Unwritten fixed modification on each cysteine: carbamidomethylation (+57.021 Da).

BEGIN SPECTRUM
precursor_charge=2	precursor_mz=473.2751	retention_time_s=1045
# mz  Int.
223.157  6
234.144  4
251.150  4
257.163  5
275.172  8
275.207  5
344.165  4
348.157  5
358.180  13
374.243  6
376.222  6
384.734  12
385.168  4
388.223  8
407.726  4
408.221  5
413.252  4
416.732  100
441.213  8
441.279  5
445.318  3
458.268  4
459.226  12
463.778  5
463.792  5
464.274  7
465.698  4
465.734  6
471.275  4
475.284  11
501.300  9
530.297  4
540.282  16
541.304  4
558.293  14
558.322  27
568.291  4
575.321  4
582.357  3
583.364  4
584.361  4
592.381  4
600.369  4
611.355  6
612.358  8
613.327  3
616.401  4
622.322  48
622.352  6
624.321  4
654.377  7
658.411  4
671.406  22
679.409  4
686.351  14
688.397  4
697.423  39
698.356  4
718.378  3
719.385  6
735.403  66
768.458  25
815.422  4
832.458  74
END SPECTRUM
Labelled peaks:
275.17 y2 +QK
374.24 y3 +V
475.28 y4 +T
622.32 y5 +M(+15.99)
735.40 y6 +L
832.46 y7 +P
416.73 y7 2+
458.27 y4-NH3
558.32 y5-CH4SO
671.41 y6-CH4SO
718.38 y6-NH3
768.46 y7-CH4SO
815.42 y7-NH3
384.73 y7-CH4SO 2+
407.73 y7-H2O 2+
408.22 y7-NH3 2+
464.27 parent-H2O 2+
348.16 int(M(+15.99)TV)
358.18 int(PLM(+15.99))
459.23 int(PLM(+15.99)T)
558.29 int(PLM(+15.99)TV)
686.35 int(PLM(+15.99)TVQ)
Best candidate: IPLM(+15.99)TVQK
Confidence: confident
Formula: C42H76N10O12S; Theoretical neutral mass: 944.5365 Da; Error: -0.9 ppm; Explained intensity: 66%; Protein match: Glutamine synthetase (NU08_3716, A0A444VVB2); Protein positions: 299-306

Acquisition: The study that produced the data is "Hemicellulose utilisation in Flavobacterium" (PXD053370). Sample: Flavobacterium sp. F52. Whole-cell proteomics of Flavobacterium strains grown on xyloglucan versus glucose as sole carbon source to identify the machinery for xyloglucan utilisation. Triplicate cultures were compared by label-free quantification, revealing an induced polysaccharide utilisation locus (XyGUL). Digestion protease: trypsin. Tandem mass spectra were obtained on Orbitrap Fusion.